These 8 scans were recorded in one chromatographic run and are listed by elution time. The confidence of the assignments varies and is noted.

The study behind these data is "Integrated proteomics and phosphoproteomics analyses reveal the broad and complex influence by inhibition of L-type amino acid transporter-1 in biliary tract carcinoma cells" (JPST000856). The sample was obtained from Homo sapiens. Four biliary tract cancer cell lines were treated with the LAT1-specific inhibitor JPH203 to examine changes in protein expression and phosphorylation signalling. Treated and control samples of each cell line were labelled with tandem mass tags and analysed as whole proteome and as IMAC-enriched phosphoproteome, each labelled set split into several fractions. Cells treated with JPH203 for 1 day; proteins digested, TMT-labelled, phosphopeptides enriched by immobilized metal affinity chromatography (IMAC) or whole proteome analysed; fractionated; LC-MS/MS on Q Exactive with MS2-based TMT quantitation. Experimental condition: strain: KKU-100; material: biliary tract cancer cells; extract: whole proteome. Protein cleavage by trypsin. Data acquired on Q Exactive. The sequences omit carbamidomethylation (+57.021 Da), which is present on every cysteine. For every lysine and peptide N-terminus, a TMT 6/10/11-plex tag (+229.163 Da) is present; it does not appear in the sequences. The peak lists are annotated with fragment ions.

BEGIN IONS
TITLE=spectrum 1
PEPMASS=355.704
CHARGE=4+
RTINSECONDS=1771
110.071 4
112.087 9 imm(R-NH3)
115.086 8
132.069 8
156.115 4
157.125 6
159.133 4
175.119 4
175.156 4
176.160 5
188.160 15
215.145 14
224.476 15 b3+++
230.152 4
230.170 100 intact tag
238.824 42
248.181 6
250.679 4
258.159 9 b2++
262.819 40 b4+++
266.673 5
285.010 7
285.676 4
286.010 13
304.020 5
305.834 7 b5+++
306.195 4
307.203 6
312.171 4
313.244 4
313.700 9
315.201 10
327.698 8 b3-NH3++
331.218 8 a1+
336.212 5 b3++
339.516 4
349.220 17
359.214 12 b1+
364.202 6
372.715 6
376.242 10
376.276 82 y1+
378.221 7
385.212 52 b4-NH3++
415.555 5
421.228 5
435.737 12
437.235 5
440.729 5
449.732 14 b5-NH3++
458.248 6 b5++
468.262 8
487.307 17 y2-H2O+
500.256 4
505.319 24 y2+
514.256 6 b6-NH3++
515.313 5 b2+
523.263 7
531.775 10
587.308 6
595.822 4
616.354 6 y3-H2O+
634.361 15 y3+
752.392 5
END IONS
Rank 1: ERRDEEK
Estimated probability: 0.85
Next best: another sequence or form - 0.15
Modified residues: only the fixed ones
Precursor neutral mass: 1418.787 Da

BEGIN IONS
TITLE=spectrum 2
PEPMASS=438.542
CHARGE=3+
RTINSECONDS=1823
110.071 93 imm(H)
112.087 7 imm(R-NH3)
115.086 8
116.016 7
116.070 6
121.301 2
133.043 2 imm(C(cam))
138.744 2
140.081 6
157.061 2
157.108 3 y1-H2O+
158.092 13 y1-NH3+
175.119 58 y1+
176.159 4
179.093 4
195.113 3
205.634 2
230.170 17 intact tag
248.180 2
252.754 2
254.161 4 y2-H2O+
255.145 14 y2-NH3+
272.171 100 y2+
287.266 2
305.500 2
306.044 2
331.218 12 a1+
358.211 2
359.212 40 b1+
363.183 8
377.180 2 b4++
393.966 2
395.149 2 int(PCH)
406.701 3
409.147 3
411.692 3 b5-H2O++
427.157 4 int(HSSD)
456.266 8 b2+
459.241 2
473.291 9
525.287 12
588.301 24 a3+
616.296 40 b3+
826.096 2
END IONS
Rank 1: EPCHSSDPR
Estimated probability: 0.70
Next best: another sequence or form - 0.30
Precursor neutral mass: 1312.604 Da

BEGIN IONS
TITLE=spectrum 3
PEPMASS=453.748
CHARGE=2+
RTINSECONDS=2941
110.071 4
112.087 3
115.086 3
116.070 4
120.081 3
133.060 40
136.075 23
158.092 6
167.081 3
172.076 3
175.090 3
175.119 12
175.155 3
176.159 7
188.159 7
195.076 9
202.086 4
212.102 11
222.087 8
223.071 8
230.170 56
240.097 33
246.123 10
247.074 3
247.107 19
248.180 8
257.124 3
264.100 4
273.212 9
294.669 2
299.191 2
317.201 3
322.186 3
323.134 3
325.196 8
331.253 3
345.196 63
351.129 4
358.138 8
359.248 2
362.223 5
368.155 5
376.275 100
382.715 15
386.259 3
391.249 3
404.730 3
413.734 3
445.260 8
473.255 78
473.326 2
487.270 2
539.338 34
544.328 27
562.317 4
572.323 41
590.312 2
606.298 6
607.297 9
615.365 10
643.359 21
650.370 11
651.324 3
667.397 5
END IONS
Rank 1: unassigned
Precursor neutral mass: 905.481 Da

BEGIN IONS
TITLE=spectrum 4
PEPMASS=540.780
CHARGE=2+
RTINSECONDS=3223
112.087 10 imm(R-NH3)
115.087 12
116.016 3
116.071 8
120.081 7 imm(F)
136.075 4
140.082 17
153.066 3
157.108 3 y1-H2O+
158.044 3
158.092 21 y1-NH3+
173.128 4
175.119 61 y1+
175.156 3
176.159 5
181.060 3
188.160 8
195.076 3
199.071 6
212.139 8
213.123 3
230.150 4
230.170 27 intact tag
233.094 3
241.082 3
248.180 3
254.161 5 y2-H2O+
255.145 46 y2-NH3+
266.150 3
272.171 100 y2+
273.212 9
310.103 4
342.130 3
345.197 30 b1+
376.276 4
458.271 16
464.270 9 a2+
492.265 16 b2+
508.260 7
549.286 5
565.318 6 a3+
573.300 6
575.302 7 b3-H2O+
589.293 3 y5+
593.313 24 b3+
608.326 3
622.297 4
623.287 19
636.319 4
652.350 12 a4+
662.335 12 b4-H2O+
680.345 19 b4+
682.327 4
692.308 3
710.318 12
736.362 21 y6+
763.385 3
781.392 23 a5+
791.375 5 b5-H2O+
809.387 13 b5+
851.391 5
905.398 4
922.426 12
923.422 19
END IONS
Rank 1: DFTSEPR
Estimated probability: 0.75
Next best: another sequence or form - 0.25
Precursor neutral mass: 1079.545 Da

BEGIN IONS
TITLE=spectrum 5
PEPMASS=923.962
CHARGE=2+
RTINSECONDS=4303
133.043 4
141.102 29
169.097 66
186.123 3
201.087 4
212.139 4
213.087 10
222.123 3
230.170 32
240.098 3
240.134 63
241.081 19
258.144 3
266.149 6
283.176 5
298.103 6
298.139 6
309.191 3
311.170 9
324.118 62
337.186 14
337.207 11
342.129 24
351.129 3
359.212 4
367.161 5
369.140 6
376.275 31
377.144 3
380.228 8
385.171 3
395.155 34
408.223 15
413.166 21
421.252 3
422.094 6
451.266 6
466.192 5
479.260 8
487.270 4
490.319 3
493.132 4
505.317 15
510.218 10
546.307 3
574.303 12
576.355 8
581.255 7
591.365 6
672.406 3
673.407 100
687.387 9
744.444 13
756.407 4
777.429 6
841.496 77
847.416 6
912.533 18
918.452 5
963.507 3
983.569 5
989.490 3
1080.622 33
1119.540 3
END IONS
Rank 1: no confident match
Precursor neutral mass: 1845.909 Da

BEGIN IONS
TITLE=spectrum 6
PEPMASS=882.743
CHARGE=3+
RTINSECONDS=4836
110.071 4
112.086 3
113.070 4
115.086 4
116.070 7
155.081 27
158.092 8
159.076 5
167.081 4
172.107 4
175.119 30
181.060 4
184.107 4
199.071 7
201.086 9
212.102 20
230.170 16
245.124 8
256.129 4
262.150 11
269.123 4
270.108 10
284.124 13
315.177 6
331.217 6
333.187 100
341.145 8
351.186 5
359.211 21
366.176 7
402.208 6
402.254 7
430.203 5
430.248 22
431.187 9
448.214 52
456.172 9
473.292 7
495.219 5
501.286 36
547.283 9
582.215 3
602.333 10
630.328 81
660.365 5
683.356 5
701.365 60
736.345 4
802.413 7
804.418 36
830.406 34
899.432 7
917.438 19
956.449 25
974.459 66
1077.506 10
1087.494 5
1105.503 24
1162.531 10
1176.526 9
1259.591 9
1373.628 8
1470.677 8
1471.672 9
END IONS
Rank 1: unidentified
Precursor neutral mass: 2645.207 Da

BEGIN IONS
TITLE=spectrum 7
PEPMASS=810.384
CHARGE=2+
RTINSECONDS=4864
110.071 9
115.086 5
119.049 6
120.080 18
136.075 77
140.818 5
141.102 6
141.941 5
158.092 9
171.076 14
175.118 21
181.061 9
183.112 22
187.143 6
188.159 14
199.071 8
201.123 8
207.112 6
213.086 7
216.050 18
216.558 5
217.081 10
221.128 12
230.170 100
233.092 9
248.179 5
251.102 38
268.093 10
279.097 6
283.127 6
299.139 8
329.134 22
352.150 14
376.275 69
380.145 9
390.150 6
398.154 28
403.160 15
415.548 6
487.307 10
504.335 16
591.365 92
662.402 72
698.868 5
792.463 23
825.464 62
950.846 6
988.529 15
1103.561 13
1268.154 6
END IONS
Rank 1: none found
Precursor neutral mass: 1618.753 Da

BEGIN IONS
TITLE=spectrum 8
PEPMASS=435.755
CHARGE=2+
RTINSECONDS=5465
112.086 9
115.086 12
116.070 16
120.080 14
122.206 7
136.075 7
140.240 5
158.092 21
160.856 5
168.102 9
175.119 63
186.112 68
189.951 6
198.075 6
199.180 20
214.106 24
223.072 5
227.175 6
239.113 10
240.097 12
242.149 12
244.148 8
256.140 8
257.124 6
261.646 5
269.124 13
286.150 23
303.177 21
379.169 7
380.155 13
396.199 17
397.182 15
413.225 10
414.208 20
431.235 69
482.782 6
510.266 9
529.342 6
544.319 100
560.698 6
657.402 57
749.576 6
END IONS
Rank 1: unknown
Precursor neutral mass: 869.495 Da